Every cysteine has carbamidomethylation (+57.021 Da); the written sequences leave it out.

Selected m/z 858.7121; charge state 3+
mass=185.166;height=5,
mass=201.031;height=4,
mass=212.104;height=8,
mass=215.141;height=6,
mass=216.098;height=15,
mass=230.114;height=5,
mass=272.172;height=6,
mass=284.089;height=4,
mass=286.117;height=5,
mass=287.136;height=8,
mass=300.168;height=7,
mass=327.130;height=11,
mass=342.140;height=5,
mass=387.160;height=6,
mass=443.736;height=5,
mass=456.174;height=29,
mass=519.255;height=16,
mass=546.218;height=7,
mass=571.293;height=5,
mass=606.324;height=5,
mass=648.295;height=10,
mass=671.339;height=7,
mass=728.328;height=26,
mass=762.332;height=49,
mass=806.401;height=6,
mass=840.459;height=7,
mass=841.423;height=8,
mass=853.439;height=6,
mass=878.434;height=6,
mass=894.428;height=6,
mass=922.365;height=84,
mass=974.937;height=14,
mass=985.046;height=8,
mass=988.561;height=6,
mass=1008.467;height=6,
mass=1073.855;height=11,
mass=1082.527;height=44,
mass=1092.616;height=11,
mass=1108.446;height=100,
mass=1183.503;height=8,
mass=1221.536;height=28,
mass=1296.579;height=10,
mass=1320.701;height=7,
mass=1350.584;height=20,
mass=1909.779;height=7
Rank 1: AVPNDEPGM(+15.99)SPLEIWCNESQER, 0.85
Calculated monoisotopic mass: 2573.1163 Da; Error: -0.7 ppm; Cleavages seen: 8 of 21; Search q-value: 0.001; Protein match: Phosphoribosylformylglycinamidine synthase (purL, Q9HXN2); Organism: Pseudomonas aeruginosa; Observed mass: 2573.114 Da; Residues the ladder does not order: A1-E6, P7-L12, S19-R22
Peak annotations:
212.104 → int(PN)
216.098 → int(SQ)
287.136 → y2-NH3
327.130 → int(PND)
456.174 → int(PNDE)
519.255 → y4
546.218 → y8-NH3++
648.295 → y5
762.332 → y6
922.365 → y7
974.937 → y16++
1108.446 → y8
1221.536 → y9
1350.584 → y10
1909.779 → b17-NH3

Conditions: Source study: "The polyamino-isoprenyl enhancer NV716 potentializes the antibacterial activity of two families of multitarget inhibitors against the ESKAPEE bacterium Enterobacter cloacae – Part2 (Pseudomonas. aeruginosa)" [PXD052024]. This sample is of Pseudomonas aeruginosa BWHPSA046 origin. Conditions of this sample: strain: PAO1; material: total cell lysate; extract: streptavidin enrichment of desthiobiotin-clicked proteins. Digestion enzyme: trypsin. Source instrument: Q Exactive Plus. Multiply charged fragments may be listed at their singly charged m/z, since the data were charge-deconvoluted.